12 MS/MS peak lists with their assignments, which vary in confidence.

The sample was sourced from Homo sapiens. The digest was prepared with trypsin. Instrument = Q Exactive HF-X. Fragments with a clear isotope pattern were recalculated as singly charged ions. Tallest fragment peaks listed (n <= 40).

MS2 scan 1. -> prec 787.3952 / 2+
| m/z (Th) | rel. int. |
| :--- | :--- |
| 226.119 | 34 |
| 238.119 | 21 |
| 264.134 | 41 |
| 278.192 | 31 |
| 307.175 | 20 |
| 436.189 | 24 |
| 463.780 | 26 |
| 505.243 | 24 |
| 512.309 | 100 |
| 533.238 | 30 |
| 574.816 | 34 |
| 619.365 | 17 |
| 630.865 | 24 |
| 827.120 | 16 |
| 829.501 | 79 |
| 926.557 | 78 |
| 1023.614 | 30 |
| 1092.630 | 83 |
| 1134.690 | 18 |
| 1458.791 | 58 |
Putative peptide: QSPAS(ph)PPPLGGGAPVR(+6)
Estimated probability: 85%
Could also be: -
Formula: C59[13C]6H107N20O23P | Calculated monoisotopic mass: 1572.7757 Da | Explained intensity: 60% | Source protein: Protein scribble homolog (SCRIB, Q14160) | Species: Homo sapiens
Fragment matches:
internal GAP 226.119
y_10++ 463.780
y_11++ 512.309
y_7+ 619.365
y_14-H3PO4++ 630.865
y_9+ 829.501
y_10+ 926.557
y_11+ 1023.614
y_12-H3PO4+ 1092.630

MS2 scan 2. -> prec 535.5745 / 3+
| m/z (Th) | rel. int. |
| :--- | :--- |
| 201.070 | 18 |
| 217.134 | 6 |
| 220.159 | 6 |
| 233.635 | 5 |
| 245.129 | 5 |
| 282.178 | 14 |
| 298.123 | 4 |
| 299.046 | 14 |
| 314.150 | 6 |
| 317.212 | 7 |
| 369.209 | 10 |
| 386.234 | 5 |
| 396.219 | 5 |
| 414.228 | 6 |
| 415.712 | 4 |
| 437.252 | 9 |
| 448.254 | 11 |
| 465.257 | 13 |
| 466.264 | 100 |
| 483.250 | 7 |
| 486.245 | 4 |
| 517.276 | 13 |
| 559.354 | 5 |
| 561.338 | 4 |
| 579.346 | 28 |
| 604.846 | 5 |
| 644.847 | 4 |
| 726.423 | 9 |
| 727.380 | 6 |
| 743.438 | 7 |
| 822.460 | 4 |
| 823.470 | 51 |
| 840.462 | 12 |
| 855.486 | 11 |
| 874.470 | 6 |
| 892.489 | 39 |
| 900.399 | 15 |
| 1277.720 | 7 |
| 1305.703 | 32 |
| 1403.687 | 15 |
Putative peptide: MS(ph)PSK(+4)S(ph)PFLPSMK(+4)
Estimated probability: 95%
Could also be: MS(ph)PS(ph)K(+4)SPFLPSMK(+4) 5%
Same sequence; the site is what is uncertain.
Formula: C64H99[2H]8N15O24P2S2 | Calculated monoisotopic mass: 1603.7032 Da | Explained intensity: 66% | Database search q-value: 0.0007 | Source protein: AT-rich interactive domain-containing protein 1B (ARID1B, Q8NFD5) | Species: Homo sapiens
Fragment matches (best match):
b_2-H3PO4+ 201.070
internal PF-CO 217.134
internal SK(+4) 220.159
y_4++ 233.635
internal PF 245.129
y_2+ 282.178
b_3-H3PO4+ 298.123
b_2+ 299.046
internal PSK(+4) 317.212
y_3+ 369.209
y_4-H2O+ 448.254
y_4+ 466.264
b_5-H3PO4+ 517.276
y_5-H2O+ 561.338
y_5+ 579.346
y_11-H3PO4++ 604.846
y_6+ 726.423
y_7+ 823.470
y_8-H3PO4+ 892.489

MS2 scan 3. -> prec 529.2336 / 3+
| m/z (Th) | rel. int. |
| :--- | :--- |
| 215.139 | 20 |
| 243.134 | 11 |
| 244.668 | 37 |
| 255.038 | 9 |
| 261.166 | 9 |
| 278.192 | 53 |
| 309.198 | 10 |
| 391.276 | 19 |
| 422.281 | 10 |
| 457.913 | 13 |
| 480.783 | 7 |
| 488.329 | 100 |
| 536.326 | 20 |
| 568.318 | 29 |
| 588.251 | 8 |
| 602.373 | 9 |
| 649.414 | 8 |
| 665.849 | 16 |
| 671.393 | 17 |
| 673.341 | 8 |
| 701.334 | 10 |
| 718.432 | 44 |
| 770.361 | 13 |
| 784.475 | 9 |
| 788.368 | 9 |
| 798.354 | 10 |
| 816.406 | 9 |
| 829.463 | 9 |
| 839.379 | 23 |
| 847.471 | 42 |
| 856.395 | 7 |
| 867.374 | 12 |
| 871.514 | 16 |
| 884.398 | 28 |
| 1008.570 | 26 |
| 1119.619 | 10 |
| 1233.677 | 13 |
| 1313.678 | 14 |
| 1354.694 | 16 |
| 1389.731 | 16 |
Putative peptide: SS(ph)PQHSLS(ph)NPLPR(+6)
Estimated probability: 75%
Could also be: S(ph)SPQHSLS(ph)NPLPR(+6) 20%
Same sequence; the site is what is uncertain.
Source protein: Serine/threonine-protein kinase tousled-like 2 (TLK2, Q86UE8) | Species: Homo sapiens
Fragment matches (best match):
y_4++ 244.668
b_2+ 255.038
y_2-NH3+ 261.166
y_2+ 278.192
y_3+ 391.276
y_4+ 488.329
y_5+ 602.373
y_6-H3PO4+ 671.393
y_7-H3PO4+ 784.475
y_8-H3PO4+ 871.514
y_9-H3PO4+ 1008.570
y_11-H3PO4+ 1233.677

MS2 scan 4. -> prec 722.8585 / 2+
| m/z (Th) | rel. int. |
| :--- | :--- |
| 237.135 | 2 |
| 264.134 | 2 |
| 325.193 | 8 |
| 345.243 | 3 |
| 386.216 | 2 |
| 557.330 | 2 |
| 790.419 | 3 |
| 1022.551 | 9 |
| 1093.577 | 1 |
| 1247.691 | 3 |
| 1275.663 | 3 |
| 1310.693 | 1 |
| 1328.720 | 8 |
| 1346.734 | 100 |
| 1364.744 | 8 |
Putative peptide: VHASR(+6)PAS(ph)LDSGR(+6)
Estimated probability: 85%
Could also be: -
Formula: C43[13C]12H94N21O22P | Calculated monoisotopic mass: 1443.7022 Da | Explained intensity: 15% | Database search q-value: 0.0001 | Source protein: Girdin (CCDC88A, Q3V6T2) | Species: Homo sapiens
Fragment matches:
b_2+ 237.135
y_3+ 325.193
b_5+ 557.330
y_8-H3PO4+ 790.419
b_10-H3PO4+ 1022.551

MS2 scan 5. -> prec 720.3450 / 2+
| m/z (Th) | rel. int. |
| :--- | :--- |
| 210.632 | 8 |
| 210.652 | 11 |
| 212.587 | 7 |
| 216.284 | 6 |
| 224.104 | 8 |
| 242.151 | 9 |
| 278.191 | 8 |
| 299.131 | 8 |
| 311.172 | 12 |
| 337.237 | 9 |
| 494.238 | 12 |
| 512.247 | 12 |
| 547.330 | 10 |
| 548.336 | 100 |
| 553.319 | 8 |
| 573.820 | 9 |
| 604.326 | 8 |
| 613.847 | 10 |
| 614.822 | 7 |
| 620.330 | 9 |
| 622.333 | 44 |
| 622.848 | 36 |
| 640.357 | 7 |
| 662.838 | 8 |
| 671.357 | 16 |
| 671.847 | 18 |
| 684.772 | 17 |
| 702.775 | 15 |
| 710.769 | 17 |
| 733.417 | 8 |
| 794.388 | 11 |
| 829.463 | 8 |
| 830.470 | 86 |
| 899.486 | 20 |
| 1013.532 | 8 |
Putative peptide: LGASNS(ph)PGQPNSVK(+4)
Estimated probability: 95%
Could also be: -
Formula: C56H91[2H]4N18O24P | Calculated monoisotopic mass: 1438.6755 Da | Explained intensity: 53% | Source protein: RNA-binding protein 25 (RBM25, P49756) | Species: Homo sapiens
Fragment matches:
b_3+ 242.151
b_4-H2O+ 311.172
y_3+ 337.237
internal PGQPN 494.238
b_6-H3PO4+ 512.247
y_5+ 548.336
y_13-H3PO4++ 614.822
parent-H3PO4++ 671.357
y_7+ 733.417
b_9-H3PO4+ 794.388
y_8+ 830.470
y_9-H3PO4+ 899.486
y_10-H3PO4+ 1013.532

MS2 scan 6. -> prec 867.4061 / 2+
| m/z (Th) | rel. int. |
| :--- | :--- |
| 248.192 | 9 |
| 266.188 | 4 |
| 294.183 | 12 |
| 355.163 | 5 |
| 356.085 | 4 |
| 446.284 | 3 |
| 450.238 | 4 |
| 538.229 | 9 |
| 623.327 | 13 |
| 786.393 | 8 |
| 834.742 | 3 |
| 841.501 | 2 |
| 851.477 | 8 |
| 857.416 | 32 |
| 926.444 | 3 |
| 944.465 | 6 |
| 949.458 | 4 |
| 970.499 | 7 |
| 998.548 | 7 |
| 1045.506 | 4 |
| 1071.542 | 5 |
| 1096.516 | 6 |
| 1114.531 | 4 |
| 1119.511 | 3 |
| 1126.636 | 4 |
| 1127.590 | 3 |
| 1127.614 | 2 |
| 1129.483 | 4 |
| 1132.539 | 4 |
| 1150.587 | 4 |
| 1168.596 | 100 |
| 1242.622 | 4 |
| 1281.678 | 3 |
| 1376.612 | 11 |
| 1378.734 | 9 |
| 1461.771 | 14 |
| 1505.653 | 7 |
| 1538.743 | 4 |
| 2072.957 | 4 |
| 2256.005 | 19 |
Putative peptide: SST(ph)PLPTISSSAENTR(+6)
Estimated probability: 65%
Could also be: S(ph)STPLPTISSSAENTR(+6) 15%; SS(ph)TPLPTISSSAENTR(+6) 10%
Same sequence; the site is what is uncertain.
Source protein: Lamina-associated polypeptide 2, isoform alpha (TMPO, P42166) | Species: Homo sapiens
Fragment matches (best match):
b_4-H3PO4+ 355.163
b_3+ 356.085
y_8+ 857.416
y_9+ 970.499
y_10+ 1071.542
y_11-H2O+ 1150.587
y_11+ 1168.596
y_12+ 1281.678
y_13+ 1378.734
y_14-H3PO4+ 1461.771

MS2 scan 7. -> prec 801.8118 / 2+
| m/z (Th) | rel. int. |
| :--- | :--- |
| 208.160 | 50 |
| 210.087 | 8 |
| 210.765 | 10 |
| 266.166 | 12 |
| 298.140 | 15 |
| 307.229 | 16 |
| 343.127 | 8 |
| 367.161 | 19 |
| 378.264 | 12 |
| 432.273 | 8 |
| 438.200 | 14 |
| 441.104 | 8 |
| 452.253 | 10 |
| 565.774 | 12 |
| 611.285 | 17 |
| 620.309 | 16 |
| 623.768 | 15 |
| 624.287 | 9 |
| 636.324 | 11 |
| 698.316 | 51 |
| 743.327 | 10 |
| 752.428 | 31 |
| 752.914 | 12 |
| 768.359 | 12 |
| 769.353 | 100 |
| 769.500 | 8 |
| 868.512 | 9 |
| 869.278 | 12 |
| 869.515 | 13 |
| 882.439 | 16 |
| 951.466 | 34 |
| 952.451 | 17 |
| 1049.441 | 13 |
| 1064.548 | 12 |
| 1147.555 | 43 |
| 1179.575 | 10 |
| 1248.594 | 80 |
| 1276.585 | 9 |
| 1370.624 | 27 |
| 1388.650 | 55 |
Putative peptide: AS(ph)SDLS(ph)IASSEEDK(+4)
Estimated probability: 70%
Could also be: ASS(ph)DLS(ph)IASSEEDK(+4) 30%
Same sequence; the site is what is uncertain.
Source protein: STE20-like serine/threonine-protein kinase (SLK, Q9H2G2) | Species: Homo sapiens
Fragment matches (best match):
y_2+ 266.166
b_4-H3PO4+ 343.127
b_4+ 441.104
y_5+ 611.285
y_6+ 698.316
y_7+ 769.353
y_8+ 882.439
y_9-H3PO4+ 951.466
y_9+ 1049.441
y_10-H3PO4+ 1064.548
y_11-H3PO4+ 1179.575

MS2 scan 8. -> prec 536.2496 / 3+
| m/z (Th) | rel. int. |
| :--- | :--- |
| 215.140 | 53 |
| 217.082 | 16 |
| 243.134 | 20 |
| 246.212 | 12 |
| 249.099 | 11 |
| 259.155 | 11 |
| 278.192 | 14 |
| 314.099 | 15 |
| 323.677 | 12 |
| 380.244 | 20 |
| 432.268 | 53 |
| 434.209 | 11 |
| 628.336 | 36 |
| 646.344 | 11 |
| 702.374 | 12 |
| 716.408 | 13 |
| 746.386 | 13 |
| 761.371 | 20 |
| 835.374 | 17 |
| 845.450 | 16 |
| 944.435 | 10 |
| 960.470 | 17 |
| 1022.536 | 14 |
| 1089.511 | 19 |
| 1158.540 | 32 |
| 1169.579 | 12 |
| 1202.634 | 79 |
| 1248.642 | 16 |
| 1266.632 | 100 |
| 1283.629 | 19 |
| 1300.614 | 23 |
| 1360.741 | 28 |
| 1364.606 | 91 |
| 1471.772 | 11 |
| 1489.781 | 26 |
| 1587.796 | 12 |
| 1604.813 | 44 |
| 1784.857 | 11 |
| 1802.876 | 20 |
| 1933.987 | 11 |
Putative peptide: LEPM(ox)ETER(+6)S(ph)PGPR(+6)
Estimated probability: 95%
Could also be: -
Formula: C50[13C]12H104N19O26PS | Calculated monoisotopic mass: 1605.7261 Da | Explained intensity: 39% | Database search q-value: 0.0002 | Source protein: Zinc finger protein 263 (ZNF263, O14978) | Species: Homo sapiens
Fragment matches:
a_2+ 215.140
b_2+ 243.134
y_2+ 278.192
y_4+ 432.268
y_9-H3PO4+ 1022.536
y_10-H3PO4+ 1169.579
y_11-H3PO4+ 1266.632
y_11-CH4SO+ 1300.614
y_11+ 1364.606

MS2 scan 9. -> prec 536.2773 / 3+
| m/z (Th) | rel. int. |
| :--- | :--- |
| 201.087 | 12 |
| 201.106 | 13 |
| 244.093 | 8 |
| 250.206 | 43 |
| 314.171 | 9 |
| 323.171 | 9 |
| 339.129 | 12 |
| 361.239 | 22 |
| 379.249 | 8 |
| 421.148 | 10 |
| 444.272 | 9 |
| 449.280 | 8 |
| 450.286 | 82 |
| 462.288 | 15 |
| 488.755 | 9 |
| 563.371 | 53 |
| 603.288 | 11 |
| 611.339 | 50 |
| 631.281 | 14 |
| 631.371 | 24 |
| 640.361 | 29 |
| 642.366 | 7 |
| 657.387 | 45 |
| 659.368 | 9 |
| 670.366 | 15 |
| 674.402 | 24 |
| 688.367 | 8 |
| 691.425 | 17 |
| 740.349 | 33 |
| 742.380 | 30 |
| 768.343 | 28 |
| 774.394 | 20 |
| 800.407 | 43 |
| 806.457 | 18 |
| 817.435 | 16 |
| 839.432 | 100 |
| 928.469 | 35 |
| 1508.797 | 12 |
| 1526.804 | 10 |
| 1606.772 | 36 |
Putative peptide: K(+4)DITTS(ph)ADQIAEVK(+4)
Estimated probability: 60%
Could also be: K(+4)DITT(ph)SADQIAEVK(+4) 35%
Same sequence; the site is what is uncertain.
Source protein: Protein phosphatase Slingshot homolog 2 (SSH2, Q76I76) | Species: Homo sapiens
Fragment matches (best match):
y_2+ 250.206
internal IAE 314.171
b_3+ 361.239
y_3+ 379.249
b_4-H2O+ 444.272
y_4+ 450.286
b_4+ 462.288
y_5+ 563.371
y_6-NH3+ 674.402
y_6+ 691.425
y_7+ 806.457

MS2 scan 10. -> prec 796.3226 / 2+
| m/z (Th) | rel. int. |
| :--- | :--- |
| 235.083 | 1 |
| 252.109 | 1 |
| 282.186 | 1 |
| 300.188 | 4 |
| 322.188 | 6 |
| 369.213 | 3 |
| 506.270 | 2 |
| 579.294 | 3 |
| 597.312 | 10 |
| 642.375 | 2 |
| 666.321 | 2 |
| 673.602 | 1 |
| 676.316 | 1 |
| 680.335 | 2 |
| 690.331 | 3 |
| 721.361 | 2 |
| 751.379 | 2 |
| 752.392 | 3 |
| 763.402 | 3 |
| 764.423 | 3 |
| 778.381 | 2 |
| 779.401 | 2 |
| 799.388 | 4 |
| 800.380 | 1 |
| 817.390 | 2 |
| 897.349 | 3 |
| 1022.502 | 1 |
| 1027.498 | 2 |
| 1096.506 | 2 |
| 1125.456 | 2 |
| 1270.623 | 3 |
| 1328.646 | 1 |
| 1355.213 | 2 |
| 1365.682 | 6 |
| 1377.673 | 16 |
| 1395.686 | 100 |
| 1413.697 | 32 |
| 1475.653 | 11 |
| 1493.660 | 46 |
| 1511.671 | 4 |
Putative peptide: R(+6)HS(ph)HSHS(ph)PMSTR(+6)
Estimated probability: 75%
Could also be: R(+6)HSHS(ph)HS(ph)PMSTR(+6) 5%
Same sequence; the site is what is uncertain.
Fragment matches (best match):
y_2+ 282.186
b_2+ 300.188
y_3+ 369.213
b_4-H3PO4+ 506.270
y_5-H2O+ 579.294
y_5+ 597.312
b_7-H3PO4+ 897.349
y_9+ 1125.456

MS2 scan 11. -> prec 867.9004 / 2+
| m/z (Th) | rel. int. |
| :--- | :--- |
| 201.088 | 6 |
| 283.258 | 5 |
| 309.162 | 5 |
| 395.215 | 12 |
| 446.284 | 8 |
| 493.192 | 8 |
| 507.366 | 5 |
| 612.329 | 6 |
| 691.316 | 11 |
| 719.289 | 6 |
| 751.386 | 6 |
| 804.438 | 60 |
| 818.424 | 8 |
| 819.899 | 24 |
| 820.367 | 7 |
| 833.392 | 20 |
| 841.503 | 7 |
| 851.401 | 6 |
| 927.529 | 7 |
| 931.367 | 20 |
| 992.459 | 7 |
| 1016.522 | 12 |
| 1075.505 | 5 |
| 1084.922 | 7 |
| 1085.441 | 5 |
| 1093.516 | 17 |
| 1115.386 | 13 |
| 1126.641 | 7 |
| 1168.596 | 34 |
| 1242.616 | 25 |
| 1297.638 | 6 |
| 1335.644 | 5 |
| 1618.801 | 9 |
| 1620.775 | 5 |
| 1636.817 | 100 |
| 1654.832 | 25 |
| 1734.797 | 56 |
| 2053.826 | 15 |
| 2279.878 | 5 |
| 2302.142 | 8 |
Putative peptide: YR(+6)S(ph)PEPDPYLSYR(+6)
Estimated probability: 85%
Could also be: -
Formula: C63[13C]12H108N19O26P | Calculated monoisotopic mass: 1733.7853 Da | Explained intensity: 39% | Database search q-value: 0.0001 | Source protein: Dual specificity protein kinase CLK3 (CLK3, P49761) | Species: Homo sapiens
Fragment matches:
b_3-H3PO4+ 395.215
b_3+ 493.192
b_5+ 719.289
y_6+ 804.438
b_7-H3PO4+ 833.392
b_7+ 931.367
y_8+ 1016.522
b_9-H3PO4+ 1093.516
y_10+ 1242.616
parent+ 1734.797

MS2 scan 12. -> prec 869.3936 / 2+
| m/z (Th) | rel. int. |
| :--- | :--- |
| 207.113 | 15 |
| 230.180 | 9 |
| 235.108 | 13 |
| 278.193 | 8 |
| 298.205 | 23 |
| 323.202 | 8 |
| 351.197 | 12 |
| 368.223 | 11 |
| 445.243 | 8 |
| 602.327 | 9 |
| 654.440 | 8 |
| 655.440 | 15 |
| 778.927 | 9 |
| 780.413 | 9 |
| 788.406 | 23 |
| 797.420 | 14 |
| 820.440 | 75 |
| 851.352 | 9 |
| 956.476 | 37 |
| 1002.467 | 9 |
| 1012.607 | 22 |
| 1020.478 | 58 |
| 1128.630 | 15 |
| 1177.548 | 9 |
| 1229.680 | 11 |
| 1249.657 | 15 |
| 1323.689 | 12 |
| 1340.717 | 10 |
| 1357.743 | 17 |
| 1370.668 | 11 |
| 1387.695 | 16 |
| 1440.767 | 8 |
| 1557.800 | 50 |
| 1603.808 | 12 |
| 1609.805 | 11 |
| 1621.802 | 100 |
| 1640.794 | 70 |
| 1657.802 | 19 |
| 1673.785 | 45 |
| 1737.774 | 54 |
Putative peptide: YASS(ph)PK(+4)PNNSYM(ox)FK(+4)
Estimated probability: 60%
Could also be: YAS(ph)SPK(+4)PNNSYM(ox)FK(+4) 25%
Same sequence; the site is what is uncertain.
Source protein: Glucocorticoid-induced transcript 1 protein (GLCCI1, Q86VQ1) | Species: Homo sapiens
Fragment matches (best match):
a_2+ 207.113
b_2+ 235.108
y_2+ 298.205
y_3+ 445.243
y_8-CH4SO+ 956.476
y_8-H2O+ 1002.467
y_8+ 1020.478
y_10+ 1249.657
parent+ 1737.774